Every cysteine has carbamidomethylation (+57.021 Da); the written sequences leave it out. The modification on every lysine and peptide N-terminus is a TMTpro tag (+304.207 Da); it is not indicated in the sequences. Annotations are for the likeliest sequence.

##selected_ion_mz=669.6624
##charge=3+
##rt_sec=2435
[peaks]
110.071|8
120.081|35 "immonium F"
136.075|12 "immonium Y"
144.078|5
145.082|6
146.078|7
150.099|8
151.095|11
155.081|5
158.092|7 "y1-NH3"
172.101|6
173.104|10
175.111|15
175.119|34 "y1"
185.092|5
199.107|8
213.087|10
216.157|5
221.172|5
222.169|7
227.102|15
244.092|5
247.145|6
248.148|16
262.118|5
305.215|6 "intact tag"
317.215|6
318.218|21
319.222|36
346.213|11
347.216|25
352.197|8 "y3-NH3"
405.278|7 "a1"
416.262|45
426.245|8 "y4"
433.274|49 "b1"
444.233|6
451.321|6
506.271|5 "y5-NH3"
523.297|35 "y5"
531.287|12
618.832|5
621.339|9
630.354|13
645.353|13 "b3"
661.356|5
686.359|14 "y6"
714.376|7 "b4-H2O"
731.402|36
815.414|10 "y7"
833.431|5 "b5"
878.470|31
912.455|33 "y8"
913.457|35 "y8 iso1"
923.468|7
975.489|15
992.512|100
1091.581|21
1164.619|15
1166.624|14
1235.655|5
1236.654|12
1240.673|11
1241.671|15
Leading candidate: QPDSTFDPEYPGPPR
Posterior probability: 99%
Elemental formula: C84[13C]7H132N20[15N]2O29 | Intensity explained: 33% | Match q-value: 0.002 | Protein: 1-phosphatidylinositol 4,5-bisphosphate phosphodiesterase delta-3 (PLCD3, Q8N3E9) | Protein positions: 645-659 | Observed mass: 2005.965 Da | Order taken from the database: P2-D3, S4-T5, F6-D7, G12-P14

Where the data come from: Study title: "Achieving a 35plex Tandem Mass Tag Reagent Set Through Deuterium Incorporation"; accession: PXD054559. Sample origin: Homo sapiens. Experimental condition: material: cells. The proteins were cleaved with trypsin. Fragment ions were generated by HCD.